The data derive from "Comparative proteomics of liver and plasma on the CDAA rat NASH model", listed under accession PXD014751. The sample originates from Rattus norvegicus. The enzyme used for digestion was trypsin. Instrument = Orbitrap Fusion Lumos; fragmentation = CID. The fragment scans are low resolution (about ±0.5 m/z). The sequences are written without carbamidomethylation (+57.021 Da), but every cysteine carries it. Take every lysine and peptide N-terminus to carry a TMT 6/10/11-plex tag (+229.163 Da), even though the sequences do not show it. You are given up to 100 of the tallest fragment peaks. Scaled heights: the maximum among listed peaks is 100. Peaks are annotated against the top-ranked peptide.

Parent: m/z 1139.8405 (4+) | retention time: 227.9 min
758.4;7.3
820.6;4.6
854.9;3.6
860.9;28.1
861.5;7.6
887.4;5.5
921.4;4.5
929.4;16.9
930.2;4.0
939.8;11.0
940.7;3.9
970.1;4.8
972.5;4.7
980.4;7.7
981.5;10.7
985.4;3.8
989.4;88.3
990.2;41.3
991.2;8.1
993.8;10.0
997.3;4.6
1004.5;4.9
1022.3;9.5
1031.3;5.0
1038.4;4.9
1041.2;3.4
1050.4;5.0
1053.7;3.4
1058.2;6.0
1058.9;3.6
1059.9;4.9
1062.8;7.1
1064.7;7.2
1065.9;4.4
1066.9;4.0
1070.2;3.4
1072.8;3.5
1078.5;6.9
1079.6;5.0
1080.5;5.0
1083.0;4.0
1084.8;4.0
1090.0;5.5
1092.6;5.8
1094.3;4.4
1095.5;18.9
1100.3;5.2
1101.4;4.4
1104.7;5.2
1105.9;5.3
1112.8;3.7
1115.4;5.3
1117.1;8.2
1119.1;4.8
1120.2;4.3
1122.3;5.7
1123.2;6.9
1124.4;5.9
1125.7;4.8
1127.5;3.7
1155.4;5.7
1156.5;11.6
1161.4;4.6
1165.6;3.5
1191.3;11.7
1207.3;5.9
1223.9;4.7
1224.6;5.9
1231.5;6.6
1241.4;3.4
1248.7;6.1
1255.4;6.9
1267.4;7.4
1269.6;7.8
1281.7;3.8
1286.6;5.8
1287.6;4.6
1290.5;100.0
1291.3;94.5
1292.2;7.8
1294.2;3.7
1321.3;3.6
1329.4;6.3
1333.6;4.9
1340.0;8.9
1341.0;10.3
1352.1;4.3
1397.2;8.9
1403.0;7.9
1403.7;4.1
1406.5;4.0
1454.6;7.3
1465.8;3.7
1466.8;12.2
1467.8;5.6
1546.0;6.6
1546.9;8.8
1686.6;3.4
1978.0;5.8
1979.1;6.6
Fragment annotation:
* 929.4 = y15²⁺
* 1156.5 = y19²⁺
* 1290.5 = y22²⁺
* 860.9 = y22³⁺
* 1340.0 = y23²⁺
* 1397.2 = y24²⁺
* 993.8 = y26³⁺
* 1546.9 = y27²⁺
* 1050.4 = b8
* 1165.6 = b9
* 939.8 = b15²⁺
* 989.4 = b16²⁺
Match: LFATEATSDWLNANNVPATPVAWPSQEGQN(+0.98)PSLSSIRK (confidence 20%); else LFATEATSDWLNANN(+0.98)VPATPVAWPSQEGQNPSLSSIRK (confidence 20%); else LFATEATSDWLN(+0.98)ANNVPATPVAWPSQEGQNPSLSSIRK (confidence 10%); else LFATEATSDWLNAN(+0.98)NVPATPVAWPSQEGQNPSLSSIRK (confidence 10%)
These differ only in where the modification sits.
Precursor neutral mass: 4555.333 Da